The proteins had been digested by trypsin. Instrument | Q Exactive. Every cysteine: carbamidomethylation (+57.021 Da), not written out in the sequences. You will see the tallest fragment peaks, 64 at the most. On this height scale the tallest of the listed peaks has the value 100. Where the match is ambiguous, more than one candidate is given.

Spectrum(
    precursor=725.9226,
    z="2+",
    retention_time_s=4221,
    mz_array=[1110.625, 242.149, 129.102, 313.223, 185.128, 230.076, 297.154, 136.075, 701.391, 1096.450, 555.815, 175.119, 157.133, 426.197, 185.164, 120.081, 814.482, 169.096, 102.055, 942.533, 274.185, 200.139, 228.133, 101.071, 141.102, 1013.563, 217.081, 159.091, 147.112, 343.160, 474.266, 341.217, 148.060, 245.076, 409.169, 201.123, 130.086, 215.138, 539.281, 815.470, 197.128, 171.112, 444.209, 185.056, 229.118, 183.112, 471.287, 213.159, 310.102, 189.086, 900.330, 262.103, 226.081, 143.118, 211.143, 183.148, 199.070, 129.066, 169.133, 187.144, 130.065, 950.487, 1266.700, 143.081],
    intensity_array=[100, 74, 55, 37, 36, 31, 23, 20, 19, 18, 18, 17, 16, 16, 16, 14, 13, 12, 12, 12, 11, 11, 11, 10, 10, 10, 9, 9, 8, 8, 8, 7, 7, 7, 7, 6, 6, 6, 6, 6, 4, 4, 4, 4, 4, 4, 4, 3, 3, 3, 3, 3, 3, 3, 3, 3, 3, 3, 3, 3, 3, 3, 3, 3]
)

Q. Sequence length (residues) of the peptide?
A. 14 residues.

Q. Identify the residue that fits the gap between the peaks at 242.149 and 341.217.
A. That is a gap of 99.068, so it matches valine (V) (residue mass 99.068).

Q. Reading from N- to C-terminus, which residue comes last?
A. Arginine, written R.

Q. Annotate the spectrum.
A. y1+ 175.119, y2+ 274.185, y4+ 474.266, y6+ 701.391, y7+ 814.482, y8+ 942.533, y9+ 1013.563, y10+ 1110.625, y10++ 555.815, y12+ 1266.700, b2+ 185.128, b3+ 242.149, b4+ 341.217, a2+ 157.133, a4+ 313.223, int(AG) 129.066, int(PA-CO) 141.102, int(PA) 169.096, int(VP-CO) 169.133, int(VP) 197.128, int(IN-CO) 200.139, int(EV-CO) 201.123, int(IN) 228.133, int(EV) 229.118, int(PAQ) 297.154, Imm-Q 101.071, Imm-E 102.055

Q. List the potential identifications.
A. LAGVPAQINIAEVR (prob. 99%)

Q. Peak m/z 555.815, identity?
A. The ion y10++ gives the peak at m/z 555.815; it corresponds to the last 10 residues (PAQINIAEVR), charge 2+.